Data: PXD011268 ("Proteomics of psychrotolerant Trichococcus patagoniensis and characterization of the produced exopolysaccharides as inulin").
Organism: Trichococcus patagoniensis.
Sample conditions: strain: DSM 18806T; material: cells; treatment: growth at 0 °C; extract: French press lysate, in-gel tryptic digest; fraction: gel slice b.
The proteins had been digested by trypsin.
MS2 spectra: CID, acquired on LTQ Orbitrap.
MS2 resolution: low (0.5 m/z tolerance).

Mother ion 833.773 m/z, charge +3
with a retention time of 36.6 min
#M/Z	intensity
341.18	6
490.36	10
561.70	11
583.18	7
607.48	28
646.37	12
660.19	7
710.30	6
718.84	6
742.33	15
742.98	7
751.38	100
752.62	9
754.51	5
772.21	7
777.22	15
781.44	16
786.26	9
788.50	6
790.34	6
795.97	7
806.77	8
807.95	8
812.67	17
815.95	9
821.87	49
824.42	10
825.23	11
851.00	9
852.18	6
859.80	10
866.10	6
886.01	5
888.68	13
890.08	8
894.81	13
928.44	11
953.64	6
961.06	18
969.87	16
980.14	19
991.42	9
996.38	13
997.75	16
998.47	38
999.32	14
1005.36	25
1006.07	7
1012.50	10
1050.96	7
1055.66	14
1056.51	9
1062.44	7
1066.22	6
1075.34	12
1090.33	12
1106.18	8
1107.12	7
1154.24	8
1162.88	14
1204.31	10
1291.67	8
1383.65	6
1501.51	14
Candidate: GNAQIVKSSIPLSEM[Oxidation]FGYATTLR
Posterior probability: 99%
Close rivals: nothing close
Elemental formula: C110H179N29O35S
From protein: Elongation factor G (fusA, A0A2T5IP98)
Location: 637-659
Protein's organism: Trichococcus patagoniensis
Measured neutral mass: 2498.297 Da
Fragment annotation:
490.36: y4
583.18: b6
646.37: y11²⁺
742.33: y13-H2O²⁺
751.38: y13²⁺
781.44: y7
786.26: b15²⁺
851.00: b16-H2O²⁺
859.80: b16²⁺
886.01: y16-H2O²⁺
888.68: b17²⁺
894.81: y16²⁺
928.44: y8
961.06: b18-H2O²⁺
969.87: b18²⁺
996.38: b19-H2O²⁺
998.47: b10
999.32: b10 iso1
1005.36: b19²⁺
1075.34: y9
1154.24: b22-H2O²⁺
1162.88: b22²⁺
1204.31: y10
1291.67: y11
1501.51: y13